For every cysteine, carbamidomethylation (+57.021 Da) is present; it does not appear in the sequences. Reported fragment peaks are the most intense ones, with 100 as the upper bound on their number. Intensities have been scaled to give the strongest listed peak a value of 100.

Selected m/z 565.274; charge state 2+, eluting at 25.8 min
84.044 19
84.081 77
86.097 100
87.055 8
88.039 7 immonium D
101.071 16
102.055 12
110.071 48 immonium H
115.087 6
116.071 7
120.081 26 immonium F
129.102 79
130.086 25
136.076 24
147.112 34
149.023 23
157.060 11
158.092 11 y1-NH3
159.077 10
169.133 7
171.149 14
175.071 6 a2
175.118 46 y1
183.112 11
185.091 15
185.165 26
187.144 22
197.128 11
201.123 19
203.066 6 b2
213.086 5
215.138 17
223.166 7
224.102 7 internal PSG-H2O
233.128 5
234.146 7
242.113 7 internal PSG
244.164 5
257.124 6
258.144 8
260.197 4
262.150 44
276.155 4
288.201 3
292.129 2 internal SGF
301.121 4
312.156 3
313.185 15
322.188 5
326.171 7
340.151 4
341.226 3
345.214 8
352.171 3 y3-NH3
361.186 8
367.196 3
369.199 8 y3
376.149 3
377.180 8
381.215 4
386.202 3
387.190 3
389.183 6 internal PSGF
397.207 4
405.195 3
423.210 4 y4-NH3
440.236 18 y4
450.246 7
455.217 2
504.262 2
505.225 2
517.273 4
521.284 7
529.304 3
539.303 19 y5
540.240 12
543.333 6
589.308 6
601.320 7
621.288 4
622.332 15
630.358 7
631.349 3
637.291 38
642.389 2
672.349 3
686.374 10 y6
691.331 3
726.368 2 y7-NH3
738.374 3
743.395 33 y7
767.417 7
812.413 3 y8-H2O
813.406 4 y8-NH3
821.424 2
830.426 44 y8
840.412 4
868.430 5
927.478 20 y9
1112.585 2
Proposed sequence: SDPSGFVAGHR (99%)
Molecular formula: C48H72N16O16; Calculated mass: 1128.5312 Da; Matched intensity: 27%; Cleavages seen: 8 of 10; Protein match: Proteasome subunit alpha type-6 (A0A3Q0KVA6); Measured neutral mass: 1128.533 Da; Residues whose order the peaks leave open: S1-D2, G9-H10

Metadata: The analysed material came from Schistosoma mansoni. Conditions of this sample: material: male head; time: adult, 45 days after mouse infection; sex: male. Digestion enzyme: trypsin.